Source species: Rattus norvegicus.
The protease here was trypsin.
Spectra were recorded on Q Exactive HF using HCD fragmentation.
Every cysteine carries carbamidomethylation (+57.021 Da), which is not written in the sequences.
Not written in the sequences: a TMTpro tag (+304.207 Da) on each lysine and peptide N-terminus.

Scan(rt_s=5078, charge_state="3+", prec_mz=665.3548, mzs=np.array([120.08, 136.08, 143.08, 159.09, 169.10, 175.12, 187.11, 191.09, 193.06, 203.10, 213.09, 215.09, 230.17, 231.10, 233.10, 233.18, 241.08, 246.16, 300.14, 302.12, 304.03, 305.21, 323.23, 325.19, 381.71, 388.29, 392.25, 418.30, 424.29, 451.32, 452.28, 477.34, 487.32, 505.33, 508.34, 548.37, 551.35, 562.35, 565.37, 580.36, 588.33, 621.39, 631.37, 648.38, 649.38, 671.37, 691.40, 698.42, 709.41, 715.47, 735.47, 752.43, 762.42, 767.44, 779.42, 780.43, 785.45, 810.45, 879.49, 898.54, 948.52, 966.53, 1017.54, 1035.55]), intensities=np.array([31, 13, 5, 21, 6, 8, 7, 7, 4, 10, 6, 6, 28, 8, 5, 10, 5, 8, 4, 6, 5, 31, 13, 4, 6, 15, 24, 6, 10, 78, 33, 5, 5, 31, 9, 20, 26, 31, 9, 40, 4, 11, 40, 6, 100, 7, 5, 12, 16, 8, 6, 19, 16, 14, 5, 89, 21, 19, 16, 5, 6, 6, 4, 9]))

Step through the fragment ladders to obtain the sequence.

Taking the precursor at m/z 665.3548 with its charge of 3+, we get a neutral mass of 1993.043 Da.

The y series goes from the C-terminus, and its starting value is water plus a proton (19.018):
y1 451.32: +432.30 = K(+304.21)
y2 580.36: +129.04 = E
y3 709.41: +129.05 = E
y4 810.45: +101.04 = T
From the last y ion up to MH+: 1183.60 = a gap of unknown composition

Series: b; read from: N-terminus; start: a proton (1.007):
b1 392.25: +391.24 = S with the terminal +304.21
b2 505.33: +113.08 = L/I
b3 562.35: +57.02 = G
b4 649.38: +87.03 = S
b5 780.43: +131.05 = M
b6 879.49: +99.06 = V
b7 966.53: +87.04 = S

Given the precursor mass, the b ion at 966.53 and the y ion at 810.45 break bonds that are 218.08 apart: perhaps A + M(+15.99), or M + S (order unknown)

Reading, N- to C-terminus: SLGSMVS[gap 218.08]TEEK (unresolved stretches are given as masses). Read L as L or I.

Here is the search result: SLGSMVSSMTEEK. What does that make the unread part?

218.08: SM, 218.073 by calculation
Its calculated mass is 1993.036 Da, and the precursor gives 1993.043.

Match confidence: 99%
Annotation: int(VS-H2O) 169.10 | int(VS) 187.11 | int(TE-CO) 203.10 | int(TE-H2O) 213.09 | int(MT-H2O) 215.09 | int(TE) 231.10 | int(MT) 233.10 | cleaved tag 305.21 | b1 392.25 | y1 451.32 | a2 477.34 | b2-H2O 487.32 | b2 505.33 | b3 562.35 | y2 580.36 | a4 621.39 | b4-H2O 631.37 | b4 649.38 | y3-H2O 691.40 | y3 709.41 | a5 752.43 | b5-H2O 762.42 | b5 780.43 | y4 810.45 | b6 879.49 | b7-H2O 948.52 | b7 966.53 | b8-H2O 1035.55